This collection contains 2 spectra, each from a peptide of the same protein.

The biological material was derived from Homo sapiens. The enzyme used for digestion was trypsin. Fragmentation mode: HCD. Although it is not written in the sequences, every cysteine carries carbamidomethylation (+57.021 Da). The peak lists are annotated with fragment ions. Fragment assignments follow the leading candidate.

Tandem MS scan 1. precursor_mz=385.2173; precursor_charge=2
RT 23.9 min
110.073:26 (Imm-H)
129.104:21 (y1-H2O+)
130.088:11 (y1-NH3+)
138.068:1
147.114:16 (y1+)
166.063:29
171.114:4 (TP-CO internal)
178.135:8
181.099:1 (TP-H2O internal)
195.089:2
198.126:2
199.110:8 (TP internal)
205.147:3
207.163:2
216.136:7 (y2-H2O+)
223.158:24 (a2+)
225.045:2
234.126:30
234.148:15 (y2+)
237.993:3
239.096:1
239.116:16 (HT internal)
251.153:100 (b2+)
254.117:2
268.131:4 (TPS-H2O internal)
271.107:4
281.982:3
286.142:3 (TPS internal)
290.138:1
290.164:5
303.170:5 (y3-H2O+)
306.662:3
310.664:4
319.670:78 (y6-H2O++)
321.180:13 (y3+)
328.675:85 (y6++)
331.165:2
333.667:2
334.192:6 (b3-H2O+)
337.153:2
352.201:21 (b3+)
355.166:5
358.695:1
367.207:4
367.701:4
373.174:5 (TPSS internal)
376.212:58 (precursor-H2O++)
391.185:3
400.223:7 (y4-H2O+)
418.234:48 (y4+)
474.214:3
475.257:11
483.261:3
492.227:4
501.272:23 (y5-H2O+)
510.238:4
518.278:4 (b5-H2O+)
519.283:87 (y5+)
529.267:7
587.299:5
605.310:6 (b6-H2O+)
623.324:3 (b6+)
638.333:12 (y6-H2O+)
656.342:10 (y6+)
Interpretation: LHTPSSK
Match confidence: confident
Other possibilities: none in contention

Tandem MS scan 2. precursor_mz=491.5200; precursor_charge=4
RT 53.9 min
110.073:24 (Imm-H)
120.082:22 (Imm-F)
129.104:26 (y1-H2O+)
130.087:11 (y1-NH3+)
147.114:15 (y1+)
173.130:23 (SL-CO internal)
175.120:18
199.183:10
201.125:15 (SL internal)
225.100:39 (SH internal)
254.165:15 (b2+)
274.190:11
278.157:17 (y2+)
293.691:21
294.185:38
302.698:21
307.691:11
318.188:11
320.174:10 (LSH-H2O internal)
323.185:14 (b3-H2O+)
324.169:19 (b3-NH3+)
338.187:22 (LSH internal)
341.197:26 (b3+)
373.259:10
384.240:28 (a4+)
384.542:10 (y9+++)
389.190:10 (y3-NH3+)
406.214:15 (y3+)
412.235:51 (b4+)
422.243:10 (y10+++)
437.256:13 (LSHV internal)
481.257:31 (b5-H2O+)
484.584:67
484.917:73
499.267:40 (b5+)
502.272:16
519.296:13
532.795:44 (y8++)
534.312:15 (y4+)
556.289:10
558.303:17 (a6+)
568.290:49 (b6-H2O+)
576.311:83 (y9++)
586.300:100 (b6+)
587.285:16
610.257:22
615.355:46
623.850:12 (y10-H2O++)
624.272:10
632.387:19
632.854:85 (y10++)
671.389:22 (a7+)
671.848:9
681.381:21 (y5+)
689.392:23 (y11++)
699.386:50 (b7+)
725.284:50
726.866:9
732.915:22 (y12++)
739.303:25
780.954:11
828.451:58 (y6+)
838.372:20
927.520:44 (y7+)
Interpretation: RPSASSLLSHVFFKQMK
Match confidence: confident
Other possibilities: none in contention

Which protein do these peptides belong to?
STE20-related kinase adapter protein beta (STRADB, Q9C0K7).

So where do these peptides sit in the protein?
LHTPSSK (330-336), RPSASSLLSHVFFKQMK (357-373).

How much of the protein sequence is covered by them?
Coverage 6% (24/418 residues).